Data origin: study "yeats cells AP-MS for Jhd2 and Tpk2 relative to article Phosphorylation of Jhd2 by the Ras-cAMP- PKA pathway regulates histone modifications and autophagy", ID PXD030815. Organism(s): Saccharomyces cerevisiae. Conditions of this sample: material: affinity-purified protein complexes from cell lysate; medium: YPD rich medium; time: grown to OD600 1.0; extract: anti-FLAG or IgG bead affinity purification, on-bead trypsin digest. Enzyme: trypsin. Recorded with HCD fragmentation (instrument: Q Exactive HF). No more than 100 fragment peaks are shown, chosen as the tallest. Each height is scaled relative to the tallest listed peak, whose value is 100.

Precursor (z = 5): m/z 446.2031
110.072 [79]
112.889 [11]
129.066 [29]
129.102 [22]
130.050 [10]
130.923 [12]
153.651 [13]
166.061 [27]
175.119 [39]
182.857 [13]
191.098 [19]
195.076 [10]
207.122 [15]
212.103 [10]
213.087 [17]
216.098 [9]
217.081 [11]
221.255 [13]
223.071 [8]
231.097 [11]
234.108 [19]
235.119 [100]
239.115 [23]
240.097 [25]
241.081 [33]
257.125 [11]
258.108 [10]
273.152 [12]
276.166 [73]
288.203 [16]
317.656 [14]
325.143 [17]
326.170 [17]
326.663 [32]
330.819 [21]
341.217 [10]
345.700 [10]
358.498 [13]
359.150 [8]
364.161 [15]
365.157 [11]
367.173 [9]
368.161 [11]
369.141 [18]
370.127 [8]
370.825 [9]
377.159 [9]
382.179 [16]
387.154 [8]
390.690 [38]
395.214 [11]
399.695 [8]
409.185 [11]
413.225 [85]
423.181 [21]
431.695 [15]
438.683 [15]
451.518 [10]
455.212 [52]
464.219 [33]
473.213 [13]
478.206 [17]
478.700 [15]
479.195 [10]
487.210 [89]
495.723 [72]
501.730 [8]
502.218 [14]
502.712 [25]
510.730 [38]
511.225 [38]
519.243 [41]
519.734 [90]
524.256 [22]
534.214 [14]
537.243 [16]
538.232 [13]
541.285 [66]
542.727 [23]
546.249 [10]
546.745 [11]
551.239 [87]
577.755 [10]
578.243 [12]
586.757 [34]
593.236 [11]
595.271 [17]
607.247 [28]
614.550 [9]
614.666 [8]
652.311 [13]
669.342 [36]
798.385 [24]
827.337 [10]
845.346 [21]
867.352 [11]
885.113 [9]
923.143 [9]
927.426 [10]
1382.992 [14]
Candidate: PHEQDTHQQAQEEQQHTR (prob. 99%)
Molecular formula: C89H135N33O35; Precursor mass error: -0.3 ppm; Explained intensity: 61%; Source protein: cAMP-dependent protein kinase regulatory subunit (BCY1, P07278); Neutral mass: 2225.979 Da
Fragment assignments: 110.072 (H immonium), 175.119 (y1), 207.122 (a2), 217.081 (int(DT)), 235.119 (b2), 239.115 (int(TH)), 240.097 (int(EQ-H2O)), 257.125 (int(QQ)), 258.108 (int(EQ)), 276.166 (y2), 325.143 (b8+++), 326.170 (y5-H2O++), 326.663 (y5-NH3++), 364.161 (b3), 367.173 (int(THQ)), 369.141 (int(QEE-H2O)), 387.154 (int(QEE)), 390.690 (y6-H2O++), 395.214 (y3-H2O), 399.695 (y6++), 413.225 (y3), 423.181 (b7++), 455.212 (y7-H2O++), 464.219 (y7++), 478.206 (b8-H2O++), 478.700 (b8-NH3++), 487.210 (b8++), 519.243 (y8-H2O++), 519.734 (y8-NH3++), 524.256 (y4-NH3), 541.285 (y4), 542.727 (b9-NH3++), 551.239 (b9++), 577.755 (b10-H2O++), 578.243 (b10-NH3++), 586.757 (b10++), 607.247 (b5), 652.311 (y5-NH3), 669.342 (y5), 798.385 (y6), 827.337 (b7-H2O), 845.346 (b7), 927.426 (y7)